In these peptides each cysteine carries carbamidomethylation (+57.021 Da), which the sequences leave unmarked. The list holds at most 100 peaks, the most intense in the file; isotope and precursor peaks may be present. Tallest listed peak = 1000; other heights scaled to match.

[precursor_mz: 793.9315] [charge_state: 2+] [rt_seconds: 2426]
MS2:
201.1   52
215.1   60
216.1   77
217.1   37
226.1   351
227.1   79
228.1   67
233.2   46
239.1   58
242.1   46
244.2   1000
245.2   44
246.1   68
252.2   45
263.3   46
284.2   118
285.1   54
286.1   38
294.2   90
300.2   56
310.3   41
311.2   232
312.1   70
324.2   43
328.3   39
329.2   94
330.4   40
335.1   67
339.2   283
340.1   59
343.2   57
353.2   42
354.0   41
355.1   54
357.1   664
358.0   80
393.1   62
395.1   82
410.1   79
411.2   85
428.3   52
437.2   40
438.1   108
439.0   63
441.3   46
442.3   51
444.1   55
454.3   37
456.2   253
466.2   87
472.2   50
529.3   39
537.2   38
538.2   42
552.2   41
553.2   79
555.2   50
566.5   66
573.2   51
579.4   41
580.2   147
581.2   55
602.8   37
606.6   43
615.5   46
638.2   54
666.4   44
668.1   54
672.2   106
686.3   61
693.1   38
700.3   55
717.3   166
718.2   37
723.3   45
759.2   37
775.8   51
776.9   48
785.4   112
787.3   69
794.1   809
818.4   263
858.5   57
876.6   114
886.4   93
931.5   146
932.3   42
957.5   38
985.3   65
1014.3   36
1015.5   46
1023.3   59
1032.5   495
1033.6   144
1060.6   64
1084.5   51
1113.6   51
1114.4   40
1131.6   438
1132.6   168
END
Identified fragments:
246.1 → y2 +VK
466.2 → y4 +GY
580.2 → y5 +N
717.3 → y6 +H
818.4 → y7 +T
931.5 → y8 +L
1032.5 → y9 +T
1131.6 → y10 +V
672.2 → y12++ +IV
244.2 → b2 +EN
357.1 → b3 +I
456.2 → b4 +V
555.2 → b5 +V
700.3 → y6-NH3
1015.5 → y9-NH3
1113.6 → y10-H2O
226.1 → b2-H2O
339.2 → b3-H2O
438.1 → b4-H2O
537.2 → b5-H2O
538.2 → b5-NH3
638.2 → b6-H2O
216.1 → a2
329.2 → a3
358.0 → b3 13C
581.2 → y5 13C
718.2 → y6 13C
932.3 → y8 13C
1033.6 → y9 13C
1114.4 → y10-H2O 13C
1132.6 → y10 13C
Top hit: ENIVVTLTHNGYVK
Conf.: confident
Chemical formula: C71H115N19O22
Mass error: +1.3 ppm
Share of listed intensity explained: 54%
Bond coverage: 10 of 13
Protein's organism: Bacillus subtilis
Neutral mass: 1585.848 Da
Order not fixed by the main ion series: E1-N2, G11-Y12, V13-K14

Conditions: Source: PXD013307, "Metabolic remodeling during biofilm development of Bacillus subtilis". Sample: Bacillus subtilis subsp. subtilis NCIB 3610 = ATCC 6051 = DSM 10. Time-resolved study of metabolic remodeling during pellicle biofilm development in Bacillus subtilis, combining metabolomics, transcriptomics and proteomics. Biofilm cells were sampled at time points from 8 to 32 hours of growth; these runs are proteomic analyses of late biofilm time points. Sample conditions: strain: NCIB 3610; material: pellicle biofilm cells; time: 28 h. The protease here was trypsin. Fragmentation by HCD. Low-resolution MS/MS; allow 0.5 m/z on fragment masses.